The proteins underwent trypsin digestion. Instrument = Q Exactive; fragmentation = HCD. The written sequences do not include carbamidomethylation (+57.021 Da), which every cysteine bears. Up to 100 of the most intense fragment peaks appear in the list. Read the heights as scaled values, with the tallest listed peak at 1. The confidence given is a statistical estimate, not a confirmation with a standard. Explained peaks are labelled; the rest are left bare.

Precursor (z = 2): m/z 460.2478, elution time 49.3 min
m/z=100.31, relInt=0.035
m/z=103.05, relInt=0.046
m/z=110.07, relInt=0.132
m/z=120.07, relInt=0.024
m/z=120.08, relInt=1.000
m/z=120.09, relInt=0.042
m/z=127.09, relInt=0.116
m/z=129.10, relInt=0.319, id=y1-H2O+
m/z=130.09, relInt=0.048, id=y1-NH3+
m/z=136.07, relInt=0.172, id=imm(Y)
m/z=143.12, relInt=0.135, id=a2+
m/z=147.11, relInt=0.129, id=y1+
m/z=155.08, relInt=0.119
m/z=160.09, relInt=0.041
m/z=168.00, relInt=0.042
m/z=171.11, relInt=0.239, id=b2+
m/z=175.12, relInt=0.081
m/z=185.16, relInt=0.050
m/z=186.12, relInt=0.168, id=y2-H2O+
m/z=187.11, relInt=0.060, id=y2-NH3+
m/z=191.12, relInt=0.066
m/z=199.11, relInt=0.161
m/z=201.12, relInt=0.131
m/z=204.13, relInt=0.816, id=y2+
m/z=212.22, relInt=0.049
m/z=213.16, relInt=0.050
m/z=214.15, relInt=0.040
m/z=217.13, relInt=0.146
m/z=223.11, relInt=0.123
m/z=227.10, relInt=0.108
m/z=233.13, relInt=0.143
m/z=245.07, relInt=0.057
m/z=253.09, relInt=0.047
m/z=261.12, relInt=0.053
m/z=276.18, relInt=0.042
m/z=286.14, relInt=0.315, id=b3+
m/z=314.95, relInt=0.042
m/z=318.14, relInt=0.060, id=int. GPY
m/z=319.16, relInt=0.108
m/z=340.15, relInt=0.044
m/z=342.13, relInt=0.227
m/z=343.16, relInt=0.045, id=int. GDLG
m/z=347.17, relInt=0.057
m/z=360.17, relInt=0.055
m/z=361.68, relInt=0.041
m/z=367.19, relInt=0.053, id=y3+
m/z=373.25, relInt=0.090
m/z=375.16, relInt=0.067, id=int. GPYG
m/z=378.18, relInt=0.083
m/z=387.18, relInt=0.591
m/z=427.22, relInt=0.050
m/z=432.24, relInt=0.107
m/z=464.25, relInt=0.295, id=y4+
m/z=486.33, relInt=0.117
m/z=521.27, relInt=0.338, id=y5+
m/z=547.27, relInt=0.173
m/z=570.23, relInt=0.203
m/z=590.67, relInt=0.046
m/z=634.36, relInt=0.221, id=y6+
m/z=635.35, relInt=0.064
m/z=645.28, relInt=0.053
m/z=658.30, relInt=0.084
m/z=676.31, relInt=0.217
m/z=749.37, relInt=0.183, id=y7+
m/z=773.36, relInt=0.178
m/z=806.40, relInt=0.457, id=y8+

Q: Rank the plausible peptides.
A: LGDLGPYGK
Conf.: 0.99

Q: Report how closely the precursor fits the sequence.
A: The calculated value is m/z 460.2478, and the resulting error is 0.0 ppm.

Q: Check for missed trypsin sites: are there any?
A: No missed sites.